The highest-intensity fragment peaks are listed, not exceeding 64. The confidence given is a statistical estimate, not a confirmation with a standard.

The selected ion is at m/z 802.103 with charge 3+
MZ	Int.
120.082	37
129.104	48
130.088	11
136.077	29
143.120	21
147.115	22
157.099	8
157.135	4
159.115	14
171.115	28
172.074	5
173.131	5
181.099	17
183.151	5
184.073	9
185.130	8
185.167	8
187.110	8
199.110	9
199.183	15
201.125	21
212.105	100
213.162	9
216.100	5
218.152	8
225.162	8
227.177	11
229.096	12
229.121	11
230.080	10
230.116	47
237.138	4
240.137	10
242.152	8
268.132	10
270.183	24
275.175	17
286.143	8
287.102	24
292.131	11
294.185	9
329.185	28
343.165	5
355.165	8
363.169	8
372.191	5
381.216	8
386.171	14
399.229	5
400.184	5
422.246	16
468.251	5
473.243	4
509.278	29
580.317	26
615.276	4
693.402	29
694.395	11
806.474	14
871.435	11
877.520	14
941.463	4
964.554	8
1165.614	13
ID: (+42.01)-SVVGN(+0.98)DLLSPTLSNSAILASFGAK, 0.70 or (+42.01)-SVVGNDLLSPTLSNSAILASFGAK selected as M+1, 0.25
Deamidation and a 13C precursor both add about 1 Da.
Measured neutral mass: 2403.287 Da
Assignments (first sequence): 120.08 -> imm(F), 129.10 -> y1-H2O, 130.09 -> y1-NH3, 147.12 -> y1, 201.13 -> a2, 218.15 -> y2, 229.12 -> b2, 268.13 -> internal SPT-H2O, 275.18 -> y3, 286.14 -> internal SPT, 292.13 -> internal SFG, 363.17 -> internal ASFG, 399.23 -> internal LSPT, 422.25 -> y4, 509.28 -> y5, 580.32 -> y6, 615.28 -> b6, 693.40 -> y7, 694.40 -> y7 isotope, 877.52 -> y9, 964.55 -> y10

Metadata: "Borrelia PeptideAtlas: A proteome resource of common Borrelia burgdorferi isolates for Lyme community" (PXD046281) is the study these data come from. The sample is from Borreliella burgdorferi. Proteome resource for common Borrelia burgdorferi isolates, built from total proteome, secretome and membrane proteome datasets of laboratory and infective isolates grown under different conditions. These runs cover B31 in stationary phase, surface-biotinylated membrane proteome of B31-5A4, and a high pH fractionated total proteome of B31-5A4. Conditions of this sample: strain: B31; time: stationary phase; method: Q Exactive.